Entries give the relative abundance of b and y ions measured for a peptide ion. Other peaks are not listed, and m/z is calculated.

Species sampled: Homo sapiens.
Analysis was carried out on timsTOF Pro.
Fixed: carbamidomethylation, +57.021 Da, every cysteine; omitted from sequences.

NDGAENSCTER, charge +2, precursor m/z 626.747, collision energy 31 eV
230.077, 1.000 b2+
304.162, 0.687 y2+
487.178, 0.418 b5+
565.240, 0.731 y4+
652.272, 0.642 y5+
895.357, 0.627 y7+
1023.416, 0.448 y9+
1138.443, 0.313 y10+

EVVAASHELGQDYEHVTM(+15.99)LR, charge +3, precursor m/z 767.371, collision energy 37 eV
229.118, 0.312 b2+
328.187, 0.489 b3+
386.710, 0.932 y6++
399.224, 0.312 b4+
435.238, 0.358 y3+
451.232, 0.438 y7++
470.261, 0.460 b5+
532.763, 0.267 y8++
536.286, 0.392 y4+
557.293, 0.222 b6+
561.283, 0.551 b11++
590.277, 0.756 y9++
618.796, 0.426 b12++
635.354, 0.699 y5+
654.306, 0.727 y10++
682.817, 0.523 y11++
694.352, 0.244 b7+
739.359, 1.000 y12++
764.849, 0.119 b14++
772.413, 0.534 y6+
803.880, 0.540 y13++
823.394, 0.142 b8+
833.379, 0.330 b15++
872.410, 0.432 y14++
882.913, 0.347 b16++
901.456, 0.438 y7+
915.926, 0.210 y15++
933.437, 0.369 b17++
936.479, 0.278 b9+
951.444, 0.665 y16++
986.963, 0.301 y17++
993.500, 0.295 b10+
1036.497, 0.364 y18++
1064.519, 0.398 y8+
1121.559, 0.386 b11+
1179.546, 0.062 y9+
1236.585, 0.159 b12+
1307.605, 0.347 y10+
1364.626, 0.136 y11+
1399.649, 0.057 b13+
1528.691, 0.295 b14+

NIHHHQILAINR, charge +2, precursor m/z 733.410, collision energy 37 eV
365.193, 0.617 b3+
502.252, 0.266 b4+
586.367, 0.542 y5+
639.311, 0.776 b5+
827.510, 1.000 y7+
964.569, 0.234 y8+
1101.628, 0.287 y9+

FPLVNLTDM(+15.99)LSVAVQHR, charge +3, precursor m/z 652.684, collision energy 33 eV
358.213, 0.288 b3+
440.236, 0.466 y3+
457.281, 0.283 b4+
539.305, 0.147 y4+
571.324, 0.162 b5+
610.342, 0.319 y5+
684.408, 0.476 b6+
709.410, 1.000 y6+
785.456, 0.309 b7+
796.442, 0.236 y7+
799.920, 0.372 y14++
900.483, 0.230 b8+
909.526, 0.126 y8+
1047.518, 0.236 b9+

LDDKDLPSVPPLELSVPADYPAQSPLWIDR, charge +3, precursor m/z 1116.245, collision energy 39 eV
290.146, 0.420 y2+
400.227, 0.589 y6++
403.230, 0.554 y3+
587.267, 0.732 b5+
589.309, 0.509 b11++
589.309, 0.482 y4+
591.817, 0.919 y10++
645.851, 0.536 b12++
673.349, 0.661 y11++
700.351, 0.438 b6+
730.862, 0.089 y12++
766.914, 0.643 b14++
797.404, 0.438 b7+
799.446, 0.482 y6+
810.430, 0.500 b15++
814.907, 1.000 y14++
859.964, 0.866 b16++
864.441, 0.723 y15++
884.436, 0.196 b8+
886.478, 0.295 y7+
907.957, 0.884 y16++
908.491, 0.812 b17++
944.009, 0.679 b18++
964.499, 0.473 y17++
983.504, 0.688 b9+
1001.523, 0.366 b19++
1029.021, 0.652 y18++
1080.557, 0.625 b10+
1083.054, 0.554 b20++
1085.563, 0.643 y19++
1085.574, 0.518 y9+
1182.615, 0.831 y21++
1182.627, 0.544 y10+
1231.129, 0.464 b23++
1275.666, 0.188 y23++
1323.171, 0.420 b25++
1345.690, 0.509 y11+
1460.717, 0.402 y12+
1472.753, 0.420 b27++
1532.821, 0.348 b14+
1628.807, 0.143 y14+

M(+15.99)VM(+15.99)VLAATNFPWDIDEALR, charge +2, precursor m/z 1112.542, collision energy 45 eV
394.146, 0.145 b3+
603.310, 0.362 y5+
606.299, 1.000 b5+
677.336, 0.159 b6+
748.373, 0.362 b7+
1017.500, 0.377 y8+
1110.532, 0.348 b10+
1114.553, 0.580 y9+
1621.775, 0.696 b14+

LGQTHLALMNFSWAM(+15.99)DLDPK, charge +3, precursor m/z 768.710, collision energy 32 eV
244.166, 0.496 y2+
359.193, 0.577 y3+
472.277, 0.496 y4+
496.231, 0.522 y8++
537.278, 0.648 b5+
539.747, 0.775 y9++
540.287, 0.640 b10++
587.304, 0.306 y5+
613.821, 0.622 b11++
650.362, 0.315 b6+
657.337, 0.991 b12++
670.303, 0.432 y11++
721.399, 0.423 b7+
734.339, 1.000 y6+
785.895, 0.667 b14++
805.376, 0.892 y7+
834.483, 0.090 b8+
965.524, 0.180 b9+
991.455, 0.541 y8+
1030.982, 0.432 b18++
1078.487, 0.252 y9+
1079.508, 0.469 b19++
1079.567, 0.766 b10+
1225.556, 0.441 y10+
1313.667, 0.324 b12+
1339.599, 0.135 y11+
1470.639, 0.414 y12+
1570.783, 0.351 b14+

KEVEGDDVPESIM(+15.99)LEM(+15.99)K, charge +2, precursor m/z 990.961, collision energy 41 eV
357.213, 0.931 b3+
423.191, 0.972 y3+
536.275, 1.000 y4+
658.304, 1.000 b6+
683.310, 0.528 y5+
773.331, 0.361 b7+
796.394, 0.181 y6+
872.400, 1.000 b8+
969.452, 0.611 b9+
1109.522, 0.486 y9+

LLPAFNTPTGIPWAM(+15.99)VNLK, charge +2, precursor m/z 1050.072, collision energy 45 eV
227.175, 0.183 b2+
260.197, 0.408 y2+
324.228, 1.000 b3+
374.240, 0.451 y3+
395.265, 0.360 b4+
473.308, 0.293 y4+
542.334, 0.518 b5+
620.344, 0.390 y5+
656.377, 0.579 b6+
691.381, 0.506 y6+
757.424, 0.927 b7+
877.460, 0.061 y7+
955.525, 0.268 b9+
974.513, 0.744 y8+
1012.546, 0.329 b10+
1087.597, 0.317 y9+
1125.630, 0.494 b11+
1144.618, 0.421 y10+
1245.666, 0.140 y11+
1342.719, 0.061 y12+
1557.809, 0.488 y14+
1704.878, 0.177 y15+

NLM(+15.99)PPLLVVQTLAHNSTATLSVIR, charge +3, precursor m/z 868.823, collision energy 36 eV
228.134, 0.500 b2+
375.170, 1.000 b3+
472.222, 0.577 b4+
474.303, 0.315 y4+
587.388, 0.323 y5+
599.831, 0.577 y11++
635.349, 0.392 y12++
682.359, 0.615 b6+
688.435, 0.446 y6+
742.415, 0.569 y14++
772.437, 0.423 b14++
795.443, 0.385 b7+
855.979, 0.308 y16++
894.512, 0.277 b8+
905.513, 0.377 y17++
947.552, 0.092 y9+
962.055, 0.323 y18++
1018.597, 0.192 y19++
1061.595, 0.431 y10+
1067.123, 0.492 y20++
1115.650, 0.708 y21++
1189.167, 0.300 y22++

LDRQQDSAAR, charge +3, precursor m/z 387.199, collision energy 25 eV
229.118, 0.460 b2+
321.172, 0.587 b5++
385.219, 0.500 b3+
388.188, 0.563 y7++
404.225, 0.476 y4+
466.239, 0.444 y8++
519.252, 0.437 y5+
641.337, 1.000 b5+
647.311, 0.548 y6+

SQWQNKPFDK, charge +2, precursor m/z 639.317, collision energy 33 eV
216.098, 0.311 b2+
262.140, 0.335 y2+
402.177, 0.245 b3+
409.208, 0.078 y3+
506.261, 1.000 y4+
530.236, 0.305 b4+
634.356, 0.144 y5+
748.399, 0.443 y6+
772.374, 0.228 b6+
876.457, 0.341 y7+
1016.495, 0.066 b8+
1062.537, 0.791 y8+

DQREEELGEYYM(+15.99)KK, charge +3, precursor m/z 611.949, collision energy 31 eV
265.122, 0.485 b4++
275.208, 0.375 y2+
374.689, 0.507 y5++
394.164, 0.743 b6++
400.194, 0.493 b3+
422.243, 0.485 y3+
439.210, 0.897 y6++
467.721, 0.551 y7++
479.217, 0.434 b8++
524.263, 0.596 y8++
529.237, 0.721 b4+
543.739, 0.507 b9++
585.307, 1.000 y4+
588.784, 0.662 y9++
658.279, 0.434 b5+
748.370, 0.610 y5+
787.322, 0.853 b6+
844.367, 0.522 b13++
877.412, 0.331 y6+
900.406, 0.154 b7+
934.434, 0.331 y7+
957.427, 0.382 b8+
1047.518, 0.074 y8+
1086.470, 0.169 b9+